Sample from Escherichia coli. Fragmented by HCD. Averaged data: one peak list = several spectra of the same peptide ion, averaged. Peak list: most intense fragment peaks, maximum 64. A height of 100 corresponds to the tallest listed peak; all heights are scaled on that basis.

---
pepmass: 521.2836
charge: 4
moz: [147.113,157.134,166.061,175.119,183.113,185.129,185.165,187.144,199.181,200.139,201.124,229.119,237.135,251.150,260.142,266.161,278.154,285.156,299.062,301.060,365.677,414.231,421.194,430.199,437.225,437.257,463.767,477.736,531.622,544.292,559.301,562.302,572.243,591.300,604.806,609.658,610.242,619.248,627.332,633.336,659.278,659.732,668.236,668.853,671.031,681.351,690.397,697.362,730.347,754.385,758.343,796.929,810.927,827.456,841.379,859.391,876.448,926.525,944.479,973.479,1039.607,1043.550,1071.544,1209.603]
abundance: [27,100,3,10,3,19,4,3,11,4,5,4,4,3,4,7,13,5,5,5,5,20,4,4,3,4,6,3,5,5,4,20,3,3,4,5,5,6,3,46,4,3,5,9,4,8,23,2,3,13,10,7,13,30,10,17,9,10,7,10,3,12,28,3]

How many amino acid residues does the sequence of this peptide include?
Peptide length = 19 residues.

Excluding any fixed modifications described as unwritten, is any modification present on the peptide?
The answer is no.

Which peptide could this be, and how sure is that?
* AIANDRDSVTLVHKGNIMK (almost certain)

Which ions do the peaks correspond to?
y1 (147.11); a2 (157.13); VT-H2O internal (183.11); b2 (185.13); VT internal (201.12); VH internal (237.14); y2-H2O (260.14); HK internal (266.16); y2 (278.15); GNI internal (285.16); y7 2+ (414.23); HKGN internal (437.23); y8 2+ (463.77); y5 (562.30); y16 3+ (609.66); y17 3+ (633.34); y18 3+ (671.03); y6 (690.40); y7 (827.46); y8 (926.53); y9 (1039.61)

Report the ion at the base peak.
The peak at m/z 157.134 is the ion a2, which here means the first 2 residues (AI), charge 1+, minus CO.

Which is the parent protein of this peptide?
Isocitrate dehydrogenase [NADP] (icd, P08200), residues 217 to 235.